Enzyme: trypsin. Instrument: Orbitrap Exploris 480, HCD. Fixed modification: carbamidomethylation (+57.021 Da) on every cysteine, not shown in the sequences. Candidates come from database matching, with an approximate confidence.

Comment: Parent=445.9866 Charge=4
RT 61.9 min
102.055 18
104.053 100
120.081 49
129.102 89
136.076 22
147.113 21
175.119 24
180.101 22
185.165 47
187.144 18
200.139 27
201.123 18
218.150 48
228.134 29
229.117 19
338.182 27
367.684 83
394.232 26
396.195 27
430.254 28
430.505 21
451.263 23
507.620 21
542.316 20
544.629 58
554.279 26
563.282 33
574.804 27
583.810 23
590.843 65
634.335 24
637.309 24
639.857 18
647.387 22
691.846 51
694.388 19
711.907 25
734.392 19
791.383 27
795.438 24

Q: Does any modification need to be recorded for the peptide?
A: None.

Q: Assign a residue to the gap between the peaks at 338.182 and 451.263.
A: A difference of 113.081 is observed; it matches leucine or isoleucine (L/I), residue mass 113.084.

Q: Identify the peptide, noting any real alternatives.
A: MENKIQELTDKIYR [0.99]

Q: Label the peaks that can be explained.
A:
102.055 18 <immonium E>
104.053 100 <immonium M>
120.081 49 <?>
129.102 89 <?>
136.076 22 <immonium Y>
147.113 21 <?>
175.119 24 <y1>
180.101 22 <?>
185.165 47 <?>
187.144 18 <?>
200.139 27 <?>
201.123 18 <?>
218.150 48 <?>
228.134 29 <?>
229.117 19 <?>
338.182 27 <y2>
367.684 83 <?>
394.232 26 <?>
396.195 27 <?>
430.254 28 <?>
430.505 21 <?>
451.263 23 <y3>
507.620 21 <y12³⁺>
542.316 20 <?>
544.629 58 <?>
554.279 26 <?>
563.282 33 <?>
574.804 27 <y9-NH3²⁺>
583.810 23 <?>
590.843 65 <?>
634.335 24 <?>
637.309 24 <?>
639.857 18 <y10²⁺>
647.387 22 <?>
691.846 51 <?>
694.388 19 <y5>
711.907 25 <?>
734.392 19 <?>
791.383 27 <?>
795.438 24 <y6>

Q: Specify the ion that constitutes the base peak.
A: At m/z 104.053: immonium M, corresponding to the immonium ion of methionine.

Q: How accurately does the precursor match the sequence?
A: The theoretical value, m/z 445.9870, yields a relative error of -0.9 ppm.